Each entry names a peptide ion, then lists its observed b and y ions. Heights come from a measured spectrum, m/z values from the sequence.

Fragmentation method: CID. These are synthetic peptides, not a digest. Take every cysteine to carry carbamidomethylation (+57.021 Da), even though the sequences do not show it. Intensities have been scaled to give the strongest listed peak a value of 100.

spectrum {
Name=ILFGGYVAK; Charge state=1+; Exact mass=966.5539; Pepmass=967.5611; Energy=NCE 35
m/e | RelativeIntensity | annotation
:--- | :--- | :---
317.218 | 13 | y3
374.244 | 1 | b3
431.265 | 6 | b4
480.282 | 14 | y4
488.287 | 6 | b5
537.303 | 15 | y5
594.325 | 36 | y6
651.350 | 51 | b6
741.393 | 100 | y7
750.419 | 53 | b7
821.456 | 34 | b8
854.477 | 12 | y8
}

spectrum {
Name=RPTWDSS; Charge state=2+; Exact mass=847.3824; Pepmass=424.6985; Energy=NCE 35
m/e | RelativeIntensity | annotation
:--- | :--- | :---
193.082 | 24 | y2
254.161 | 56 | b2
271.148 | 1 | b4²⁺
308.109 | 12 | y3
328.661 | 5 | b5²⁺
355.209 | 12 | b3
372.177 | 100 | b6²⁺
494.188 | 7 | y4
541.288 | 33 | b4
595.236 | 28 | y5
656.315 | 63 | b5
692.289 | 1 | y6
743.347 | 96 | b6
}

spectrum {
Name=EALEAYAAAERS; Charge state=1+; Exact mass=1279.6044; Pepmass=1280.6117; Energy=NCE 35
m/e | RelativeIntensity | annotation
:--- | :--- | :---
391.194 | 1 | y3
443.214 | 1 | b4
462.231 | 2 | y4
514.251 | 2 | b5
533.268 | 4 | y5
604.305 | 5 | y6
677.314 | 3 | b6
748.351 | 5 | b7
767.368 | 7 | y7
819.388 | 7 | b8
838.405 | 100 | y8
890.425 | 6 | b9
967.448 | 4 | y9
1019.468 | 4 | b10
1080.532 | 8 | y10
1151.569 | 68 | y11
1175.569 | 77 | b11
}

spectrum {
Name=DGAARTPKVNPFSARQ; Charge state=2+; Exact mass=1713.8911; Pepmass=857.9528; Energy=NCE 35
m/e | RelativeIntensity | annotation
:--- | :--- | :---
244.093 | 1 | b3
303.178 | 1 | y2
315.130 | 1 | b4
374.215 | 1 | y3
399.217 | 1 | b8²⁺
461.247 | 1 | y4
471.231 | 1 | b5
554.299 | 1 | b11²⁺
572.279 | 1 | b6
572.317 | 1 | y10²⁺
608.315 | 1 | y5
622.841 | 1 | y11²⁺
669.331 | 1 | b7
671.349 | 1 | b13²⁺
700.891 | 1 | y12²⁺
705.368 | 3 | y6
706.868 | 3 | b14²⁺
736.410 | 7 | y13²⁺
771.929 | 1 | y14²⁺
784.918 | 9 | b15²⁺
797.426 | 1 | b8
800.439 | 100 | y15²⁺
819.411 | 3 | y7
896.495 | 1 | b9
918.479 | 1 | y8
1010.538 | 2 | b10
1046.574 | 1 | y9
1107.591 | 1 | b11
1143.627 | 4 | y10
1244.675 | 3 | y11
1254.659 | 1 | b12
1341.691 | 1 | b13
1400.776 | 1 | y12
1412.728 | 1 | b14
1471.813 | 1 | y13
1568.829 | 1 | b15
1599.871 | 1 | y15
}

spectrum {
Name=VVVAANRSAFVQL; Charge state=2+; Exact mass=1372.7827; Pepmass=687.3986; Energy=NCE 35
m/e | RelativeIntensity | annotation
:--- | :--- | :---
199.144 | 1 | b2
260.160 | 25 | y2
298.213 | 2 | b3
359.229 | 17 | y3
369.250 | 2 | b4
399.235 | 1 | b8²⁺
434.754 | 1 | b9²⁺
440.287 | 3 | b5
467.759 | 1 | y8²⁺
503.277 | 1 | y9²⁺
506.297 | 20 | y4
508.288 | 15 | b10²⁺
538.796 | 1 | y10²⁺
554.330 | 2 | b6
557.822 | 55 | b11²⁺
577.334 | 5 | y5
588.330 | 11 | y11²⁺
621.851 | 91 | b12²⁺
637.864 | 1 | y12²⁺
664.366 | 10 | y6
710.431 | 15 | b7
797.463 | 9 | b8
820.468 | 2 | y7
868.500 | 51 | b9
934.510 | 6 | y8
1005.548 | 5 | y9
1015.568 | 63 | b10
1076.585 | 5 | y10
1114.637 | 100 | b11
1175.653 | 3 | y11
1242.695 | 1 | b12
}

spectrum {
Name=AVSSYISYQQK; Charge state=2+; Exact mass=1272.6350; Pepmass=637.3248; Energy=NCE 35
m/e | RelativeIntensity | annotation
:--- | :--- | :---
171.113 | 1 | b2
258.145 | 7 | b3
275.171 | 5 | y2
327.166 | 6 | y5²⁺
345.177 | 2 | b4
383.708 | 1 | y6²⁺
403.230 | 16 | y3
465.240 | 5 | y7²⁺
508.240 | 23 | b5
552.272 | 42 | y9²⁺
566.293 | 37 | y4
601.806 | 3 | y10²⁺
621.324 | 39 | b6
653.325 | 100 | y5
708.356 | 15 | b7
766.409 | 94 | y6
871.420 | 7 | b8
929.473 | 19 | y7
999.478 | 8 | b9
1016.505 | 13 | y8
1103.537 | 39 | y9
1127.537 | 8 | b10
1202.605 | 1 | y10
}

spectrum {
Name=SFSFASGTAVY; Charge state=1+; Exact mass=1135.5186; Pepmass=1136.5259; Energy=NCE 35
m/e | RelativeIntensity | annotation
:--- | :--- | :---
322.140 | 1 | b3
352.187 | 1 | y3
453.234 | 1 | y4
469.208 | 2 | b4
510.256 | 1 | y5
540.245 | 2 | b5
597.288 | 8 | y6
627.277 | 2 | b6
668.325 | 4 | y7
684.299 | 2 | b7
785.346 | 10 | b8
815.393 | 3 | y8
856.384 | 30 | b9
902.425 | 6 | y9
955.452 | 100 | b10
1049.494 | 1 | y10
}